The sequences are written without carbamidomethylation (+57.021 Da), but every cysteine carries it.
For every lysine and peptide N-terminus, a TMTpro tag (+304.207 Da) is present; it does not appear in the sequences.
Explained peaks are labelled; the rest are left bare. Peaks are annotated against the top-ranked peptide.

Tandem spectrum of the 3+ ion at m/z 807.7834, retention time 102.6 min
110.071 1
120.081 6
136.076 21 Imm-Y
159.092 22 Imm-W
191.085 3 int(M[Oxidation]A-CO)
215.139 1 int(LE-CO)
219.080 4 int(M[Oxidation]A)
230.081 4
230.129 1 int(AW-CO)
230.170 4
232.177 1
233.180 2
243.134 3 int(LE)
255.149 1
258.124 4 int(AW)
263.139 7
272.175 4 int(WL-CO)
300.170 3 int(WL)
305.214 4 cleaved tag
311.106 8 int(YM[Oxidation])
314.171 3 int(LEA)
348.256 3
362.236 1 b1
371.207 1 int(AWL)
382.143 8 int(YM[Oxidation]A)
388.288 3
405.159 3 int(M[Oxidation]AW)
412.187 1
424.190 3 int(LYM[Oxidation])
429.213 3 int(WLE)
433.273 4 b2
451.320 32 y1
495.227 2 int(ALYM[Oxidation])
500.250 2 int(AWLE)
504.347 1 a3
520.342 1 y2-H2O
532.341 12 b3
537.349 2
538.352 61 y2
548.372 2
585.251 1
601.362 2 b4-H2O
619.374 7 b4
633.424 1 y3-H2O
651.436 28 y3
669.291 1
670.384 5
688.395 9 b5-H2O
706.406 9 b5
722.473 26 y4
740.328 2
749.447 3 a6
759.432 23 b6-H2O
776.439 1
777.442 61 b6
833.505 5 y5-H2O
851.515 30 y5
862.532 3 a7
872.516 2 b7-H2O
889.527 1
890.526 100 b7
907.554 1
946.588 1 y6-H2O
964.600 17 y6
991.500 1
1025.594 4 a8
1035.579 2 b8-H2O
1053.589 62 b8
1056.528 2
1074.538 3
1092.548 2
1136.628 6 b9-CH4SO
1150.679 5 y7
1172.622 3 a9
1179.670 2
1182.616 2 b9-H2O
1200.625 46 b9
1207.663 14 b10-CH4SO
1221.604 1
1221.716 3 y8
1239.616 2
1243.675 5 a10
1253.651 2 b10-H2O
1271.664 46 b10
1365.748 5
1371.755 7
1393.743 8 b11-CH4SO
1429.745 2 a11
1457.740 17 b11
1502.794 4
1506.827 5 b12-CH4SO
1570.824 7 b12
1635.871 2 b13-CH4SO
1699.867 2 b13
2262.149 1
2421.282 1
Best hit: GAVSSALYM[Oxidation]AWLEALSK
How sure: very strong, 99%
Molecular formula: C98[13C]14H179N21[15N]4O31S
Theoretical neutral mass: 2420.3271 Da
Precursor mass error: +0.5 ppm
Share of listed intensity explained: 91%
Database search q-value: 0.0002
Residues the ladder does not order: none

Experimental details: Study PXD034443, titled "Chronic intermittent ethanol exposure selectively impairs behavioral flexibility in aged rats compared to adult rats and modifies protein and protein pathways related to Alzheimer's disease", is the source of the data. Biological source: Rattus norvegicus. Sample details: material: hippocampus; time: aged (70 weeks old at start); tmt mix: ethanol gavage and water gavage rats; fraction: 23. The enzyme used for digestion was trypsin. Instrument of acquisition: Q Exactive HF.